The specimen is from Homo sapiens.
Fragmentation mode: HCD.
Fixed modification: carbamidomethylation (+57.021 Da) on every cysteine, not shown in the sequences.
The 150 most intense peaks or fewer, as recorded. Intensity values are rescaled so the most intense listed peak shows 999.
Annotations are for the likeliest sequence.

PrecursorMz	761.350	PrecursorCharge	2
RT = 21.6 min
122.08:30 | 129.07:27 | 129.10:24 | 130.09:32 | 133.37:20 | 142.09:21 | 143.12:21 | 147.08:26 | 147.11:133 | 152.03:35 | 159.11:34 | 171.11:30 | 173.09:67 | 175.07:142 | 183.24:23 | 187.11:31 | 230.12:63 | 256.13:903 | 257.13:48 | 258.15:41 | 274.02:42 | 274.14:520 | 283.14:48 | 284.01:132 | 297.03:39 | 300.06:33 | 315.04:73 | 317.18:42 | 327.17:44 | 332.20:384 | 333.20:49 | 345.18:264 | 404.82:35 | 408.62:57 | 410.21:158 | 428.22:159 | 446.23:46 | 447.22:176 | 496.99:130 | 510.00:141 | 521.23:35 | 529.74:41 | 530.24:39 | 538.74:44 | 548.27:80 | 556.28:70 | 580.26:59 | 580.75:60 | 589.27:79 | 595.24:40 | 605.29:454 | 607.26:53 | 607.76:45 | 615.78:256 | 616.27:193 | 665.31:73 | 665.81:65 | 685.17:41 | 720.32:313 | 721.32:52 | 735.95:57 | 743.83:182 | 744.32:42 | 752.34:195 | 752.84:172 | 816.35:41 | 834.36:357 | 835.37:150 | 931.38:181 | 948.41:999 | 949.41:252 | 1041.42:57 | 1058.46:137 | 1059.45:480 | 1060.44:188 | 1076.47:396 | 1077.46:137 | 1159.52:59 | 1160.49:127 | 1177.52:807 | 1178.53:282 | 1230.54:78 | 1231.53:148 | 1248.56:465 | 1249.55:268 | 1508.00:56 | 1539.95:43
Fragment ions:
ion	m/z
y1 +K	147.11
y3 +GQ	332.20
y4 +D	447.22
y5 +T	548.27
y6 +G	605.29
y7 +D	720.32
y8 +N	834.36
y9 +N	948.41
y10 +Q	1076.47
y10++	538.74
y11 +T	1177.52
y11++	589.27
y12 +A	1248.56
b2 +SS	175.07
b3 +V	274.14
b4 +A	345.18
b5 +T	446.23
y1-H2O	129.10
y1-NH3	130.09
y2-NH3	258.15
y8-H2O	816.35
y9-NH3	931.38
y10-NH3	1059.45
y11-NH3	1160.49
y11-H2O++	580.26
y11-NH3++	580.75
y12-H2O	1230.54
y12-NH3	1231.53
y12-H2O++	615.78
y13-H2O++	665.31
b3-H2O	256.13
b4-H2O	327.17
b5-H2O	428.22
b6-H2O	556.28
a2	147.08
a4	317.18
parent-H2O++	752.34
internal VA-CO	143.12
internal SV-CO	159.11
internal VA	171.11
internal AT	173.09
internal SV	187.11
internal TQ	230.12
b3-H2O iso1	257.13
y3 iso1	333.20
y13-H2O++ iso1	665.81
y7 iso1	721.32
parent-H2O++ iso1	752.84
y8 iso1	835.37
y9 iso1	949.41
y10-NH3 iso1	1060.44
y10 iso1	1077.46
y11 iso1	1178.53
y12 iso1	1249.55
Top hit: SSVATQNNDGTDGQK
Match confidence: high
Competing matches: n/a
Mods: none
Backbone bonds with an ion: 12 of 14
Protein match: Complement component C1q receptor (CD93, Q9NPY3)
Protein positions: 566-580
Species: Homo sapiens
Precursor neutral mass: 1520.685 Da
Order taken from the database: G13-Q14